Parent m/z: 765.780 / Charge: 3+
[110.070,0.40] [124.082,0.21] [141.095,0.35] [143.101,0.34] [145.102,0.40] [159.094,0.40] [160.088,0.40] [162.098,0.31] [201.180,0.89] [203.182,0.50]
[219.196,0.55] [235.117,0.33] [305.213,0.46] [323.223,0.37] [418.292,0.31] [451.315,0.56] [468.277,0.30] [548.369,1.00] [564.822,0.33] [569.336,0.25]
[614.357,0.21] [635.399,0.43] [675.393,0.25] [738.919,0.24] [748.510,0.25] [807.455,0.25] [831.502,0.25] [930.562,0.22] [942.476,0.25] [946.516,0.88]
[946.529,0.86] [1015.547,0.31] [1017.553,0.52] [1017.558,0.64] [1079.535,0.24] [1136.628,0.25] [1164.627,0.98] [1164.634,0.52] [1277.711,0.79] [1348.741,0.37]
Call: (itraq8)-RQELDAFLAQALSPK(itraq8) 0.99
Modified residues: an iTRAQ 8-plex tag on the N-terminus and an iTRAQ 8-plex tag on K15 | Molecular formula: C89[13C]14H171N27[15N]2O29 | Explained intensity: 38% | Cleavages seen: 10 of 14 | Residues whose order the peaks leave open: R1-L4, A11-L12
Peak annotations: 451.32 y1, 548.37 y2, 635.40 y3, 831.50 b4, 946.53 b5, 1017.56 b6, 1164.63 b7, 1277.71 b8, 1348.74 b9, 738.92 b10 2+, 930.56 y6-NH3, 1136.63 a7, 305.21 cleaved tag

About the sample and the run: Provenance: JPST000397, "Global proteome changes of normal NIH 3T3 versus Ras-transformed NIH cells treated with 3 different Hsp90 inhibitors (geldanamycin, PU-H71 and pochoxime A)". The origin of the sample is Mus musculus. Recorded for this sample: material: cultured fibroblast cells; time: 24 h treatment; medium: DMEM with 10% fetal bovine serum; mixed in run: normal NIH-3T3 and Ras-transformed NIH-3T3 cells treated with vehicle (DMSO), geldanamycin, PU-H71 or pochoxime A. The peptides result from digestion with trypsin. The mass spectrometer was TripleTOF 5600.